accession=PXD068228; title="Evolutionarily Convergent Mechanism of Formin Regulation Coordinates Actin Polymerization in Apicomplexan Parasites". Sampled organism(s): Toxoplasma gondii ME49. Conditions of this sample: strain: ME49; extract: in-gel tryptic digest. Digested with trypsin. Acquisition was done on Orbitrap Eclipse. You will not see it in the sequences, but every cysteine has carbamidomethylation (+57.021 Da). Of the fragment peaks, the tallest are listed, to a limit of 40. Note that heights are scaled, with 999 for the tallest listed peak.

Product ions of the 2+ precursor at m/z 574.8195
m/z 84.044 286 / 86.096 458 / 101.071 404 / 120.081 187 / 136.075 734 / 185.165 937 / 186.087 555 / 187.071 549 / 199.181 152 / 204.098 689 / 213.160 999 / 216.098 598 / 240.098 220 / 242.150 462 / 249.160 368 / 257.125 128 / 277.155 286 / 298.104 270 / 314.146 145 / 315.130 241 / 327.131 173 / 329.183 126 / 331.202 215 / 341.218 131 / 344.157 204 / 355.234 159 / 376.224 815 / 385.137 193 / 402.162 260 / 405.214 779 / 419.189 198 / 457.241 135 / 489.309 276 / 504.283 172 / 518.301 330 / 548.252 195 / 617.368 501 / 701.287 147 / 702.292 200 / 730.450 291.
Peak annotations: y2 +QG (204.098), y4 +SQ (419.189), b2 +VL (213.160), b3 +Y (376.224), b4 +I (489.309), b5 +Q (617.368), b6 +I (730.450), y2-H2O (186.087), y2-NH3 (187.071), y3-H2O (314.146), y3-NH3 (315.130), y4-NH3 (402.162), a2 (185.165), SQ internal (216.098), IQ internal (242.150), LY-CO internal (249.160), QQ internal (257.125), LY internal (277.155), QIS internal (329.183), SQQ internal (344.157), IQI internal (355.234), YIQ internal (405.214), QISQ internal (457.241), LYIQ internal (518.301), imm. Q-NH3 (84.044), imm. L/I (86.096), imm. Q (101.071), imm. Y (136.075)
Match: VLYIQISQQG (confidence 99%)
Modifications: none
Chemical formula: C52H85N13O16
Calculated monoisotopic mass: 1147.6237 Da
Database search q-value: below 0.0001
Organism: Toxoplasma gondii
Precursor neutral mass: 1147.624 Da
Order not shown by the fragments: V1-L2, S7-Q8, Q9-G10